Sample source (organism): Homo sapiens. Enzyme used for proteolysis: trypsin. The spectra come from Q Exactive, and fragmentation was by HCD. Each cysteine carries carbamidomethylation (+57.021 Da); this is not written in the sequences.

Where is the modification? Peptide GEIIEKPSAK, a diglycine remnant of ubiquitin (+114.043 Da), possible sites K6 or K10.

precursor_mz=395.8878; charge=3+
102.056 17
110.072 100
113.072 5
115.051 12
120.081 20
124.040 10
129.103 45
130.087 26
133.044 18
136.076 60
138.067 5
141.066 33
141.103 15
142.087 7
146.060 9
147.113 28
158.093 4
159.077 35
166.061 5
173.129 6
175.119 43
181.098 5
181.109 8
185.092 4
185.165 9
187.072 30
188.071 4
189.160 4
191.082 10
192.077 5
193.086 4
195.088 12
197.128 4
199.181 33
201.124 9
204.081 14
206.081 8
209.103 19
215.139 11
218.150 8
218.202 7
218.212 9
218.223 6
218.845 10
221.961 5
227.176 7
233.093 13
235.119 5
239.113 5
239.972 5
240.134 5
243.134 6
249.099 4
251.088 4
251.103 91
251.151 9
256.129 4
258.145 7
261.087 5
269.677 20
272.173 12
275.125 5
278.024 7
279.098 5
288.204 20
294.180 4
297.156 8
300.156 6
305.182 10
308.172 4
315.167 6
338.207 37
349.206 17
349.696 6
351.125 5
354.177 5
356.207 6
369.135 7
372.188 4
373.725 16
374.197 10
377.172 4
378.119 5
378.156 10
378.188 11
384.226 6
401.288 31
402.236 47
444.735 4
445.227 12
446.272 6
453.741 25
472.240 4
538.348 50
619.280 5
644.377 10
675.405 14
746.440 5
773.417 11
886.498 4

The modification is placed on K6, which gives GEIIEK[+114.0429]PSAK. A modification at K6 accounts for y1+ at 147.113, y3+ at 305.182 and y4+ at 402.236, whereas one at K10 does not.

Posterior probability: 0.99
Interpreted peaks: imm E 102.056, y1-H2O+ 129.103, y1-NH3+ 130.087, y1+ 147.113, a2+ 159.077, b2+ 187.072, y2-NH3+ 201.124, y2+ 218.150, b3+ 300.156, y3+ 305.182, y4-H2O+ 384.226, y4+ 402.236, y5+ 644.377, y6+ 773.417, y7+ 886.498
Likely co-fragmented peptide: DYCAHHLIR, charge 3, m/z 395.53; its peaks: y1+ 175.119, b2+ 279.098, y2+ 288.204, y3+ 401.288, y4+ 538.348, y5+ 675.405, y6+ 746.440